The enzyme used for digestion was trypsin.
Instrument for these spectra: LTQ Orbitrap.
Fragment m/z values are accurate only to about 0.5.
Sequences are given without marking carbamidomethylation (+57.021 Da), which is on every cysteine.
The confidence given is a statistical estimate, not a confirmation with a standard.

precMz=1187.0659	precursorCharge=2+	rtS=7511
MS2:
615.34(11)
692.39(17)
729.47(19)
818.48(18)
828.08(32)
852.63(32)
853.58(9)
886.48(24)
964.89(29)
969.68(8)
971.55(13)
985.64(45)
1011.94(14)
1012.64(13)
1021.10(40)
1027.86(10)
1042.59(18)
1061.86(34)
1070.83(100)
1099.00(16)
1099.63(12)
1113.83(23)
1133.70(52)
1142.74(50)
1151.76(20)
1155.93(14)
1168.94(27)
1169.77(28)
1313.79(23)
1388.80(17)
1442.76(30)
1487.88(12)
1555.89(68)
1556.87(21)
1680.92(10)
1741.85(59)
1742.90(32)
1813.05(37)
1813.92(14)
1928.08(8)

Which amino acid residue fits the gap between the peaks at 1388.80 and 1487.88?
The peaks are 99.08 apart, matching valine (V) with residue mass 99.07.

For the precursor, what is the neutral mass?
2372.117 Da, where the mass equals 2 times (m/z − 1.00728).

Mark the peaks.
818.48  y(8)
1388.80  y(13)
1487.88  y(14) +V
886.48  b(8)
985.64  b(9) +V
1113.83  b(10) +Q
1313.79  b(12) +AE
1442.76  b(13) +E
1555.89  b(14) +L
1741.85  b(15) +W
1813.05  b(16) +A
1928.08  b(17) +D
964.89  b(17)^2
1070.83  b(19)^2 +IV
1142.74  b(21)^2 +GS
1042.59  y(10)-18
1556.87  b(14) M+1
1742.90  b(15) M+1
1813.92  b(16) M+1

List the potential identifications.
#1 MMANHSTIVQAEELWADIVGSA - firm

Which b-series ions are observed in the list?
b8, b9, b10, b12, b13, b14, b15, b16, b17, b19 and b21.

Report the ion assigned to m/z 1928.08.
Peak at m/z 1928.08, assigned b(17): the first 17 residues (MMANHSTIVQAEELWAD), charge 1+.

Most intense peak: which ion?
m/z 1070.83: b(19)^2, the first 19 residues (MMANHSTIVQAEELWADIV), charge 2+.